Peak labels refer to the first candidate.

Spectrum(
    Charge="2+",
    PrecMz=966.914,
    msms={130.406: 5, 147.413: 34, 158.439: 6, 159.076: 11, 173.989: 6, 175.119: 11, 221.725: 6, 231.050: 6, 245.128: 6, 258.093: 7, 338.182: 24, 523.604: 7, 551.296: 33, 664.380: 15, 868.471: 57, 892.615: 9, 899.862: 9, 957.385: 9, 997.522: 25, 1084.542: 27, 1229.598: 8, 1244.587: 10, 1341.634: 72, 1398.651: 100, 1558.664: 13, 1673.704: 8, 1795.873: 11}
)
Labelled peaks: 1398.651 (y12) | 1341.634 (y11) | 868.471 (y7) | 551.296 (y4) | 1084.542 (y9) | 997.522 (y8) | 338.182 (y2) | 664.380 (y5) | 1558.664 (y13) | 159.076 (b2) | 175.119 (y1) | 1244.587 (y10) | 1673.704 (y14) | 258.093 (int(PC(cam)))
Sequences that fit:
1. SATDC(cam)GPC(cam)SEGFINVYR | confident
Elemental formula: C80H121N23O29S2 | Cleavages seen: 13 of 16 | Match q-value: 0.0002 | Protein's organism: Trichoplusia ni | Observed mass: 1931.813 Da | Stretches of unproven order: S1-A2, G11-F12, N14-V15

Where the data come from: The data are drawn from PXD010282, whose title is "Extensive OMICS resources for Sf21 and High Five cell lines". The study covers Spodoptera frugiperda and Trichoplusia ni. Sample conditions: strain: High Five; material: cells; extract: tryptic peptides, high pH reversed-phase prefractionated; method: MaxQuant Andromeda peak list, HCD FTMS. Digest: trypsin. Note that fragments of known charge are reported as if singly charged.